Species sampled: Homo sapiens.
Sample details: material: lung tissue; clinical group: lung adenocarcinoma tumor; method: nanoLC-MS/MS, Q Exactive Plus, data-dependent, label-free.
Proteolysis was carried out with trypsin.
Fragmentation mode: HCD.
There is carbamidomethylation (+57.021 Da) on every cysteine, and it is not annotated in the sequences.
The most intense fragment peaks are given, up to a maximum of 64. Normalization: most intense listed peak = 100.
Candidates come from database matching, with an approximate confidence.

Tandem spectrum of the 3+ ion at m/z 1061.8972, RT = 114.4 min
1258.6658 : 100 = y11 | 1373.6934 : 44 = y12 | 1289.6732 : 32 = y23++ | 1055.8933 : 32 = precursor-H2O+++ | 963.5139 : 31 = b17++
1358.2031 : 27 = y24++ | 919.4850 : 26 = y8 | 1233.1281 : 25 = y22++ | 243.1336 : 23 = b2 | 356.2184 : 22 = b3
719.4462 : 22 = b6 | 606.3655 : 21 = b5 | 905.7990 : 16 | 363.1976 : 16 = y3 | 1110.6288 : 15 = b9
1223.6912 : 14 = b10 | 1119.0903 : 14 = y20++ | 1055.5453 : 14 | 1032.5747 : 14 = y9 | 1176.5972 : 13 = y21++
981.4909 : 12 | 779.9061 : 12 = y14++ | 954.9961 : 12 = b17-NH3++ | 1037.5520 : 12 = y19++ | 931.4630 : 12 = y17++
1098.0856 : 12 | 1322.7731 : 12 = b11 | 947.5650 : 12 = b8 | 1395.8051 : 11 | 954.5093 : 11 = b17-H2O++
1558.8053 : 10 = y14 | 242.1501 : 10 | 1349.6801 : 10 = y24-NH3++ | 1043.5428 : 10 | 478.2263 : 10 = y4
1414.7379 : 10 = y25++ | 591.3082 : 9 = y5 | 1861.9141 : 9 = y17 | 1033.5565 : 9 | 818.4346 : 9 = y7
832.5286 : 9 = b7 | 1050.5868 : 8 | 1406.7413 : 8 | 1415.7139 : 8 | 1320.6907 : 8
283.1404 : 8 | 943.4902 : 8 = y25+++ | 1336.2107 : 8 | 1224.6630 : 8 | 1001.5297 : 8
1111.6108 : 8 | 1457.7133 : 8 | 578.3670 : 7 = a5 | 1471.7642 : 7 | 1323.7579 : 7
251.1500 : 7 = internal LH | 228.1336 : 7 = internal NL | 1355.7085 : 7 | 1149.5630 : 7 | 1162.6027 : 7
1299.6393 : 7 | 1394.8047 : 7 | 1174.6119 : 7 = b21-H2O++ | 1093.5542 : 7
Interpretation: ELLLHLIDYLVTSDGKDPEITNLIN[Deamidated]STR
Conf.: 98%
Next best: n/a
Modified residues: deamidation on N25
Chemical formula: C141H231N35O48
Precursor mass error: -0.4 ppm
Organism: Homo sapiens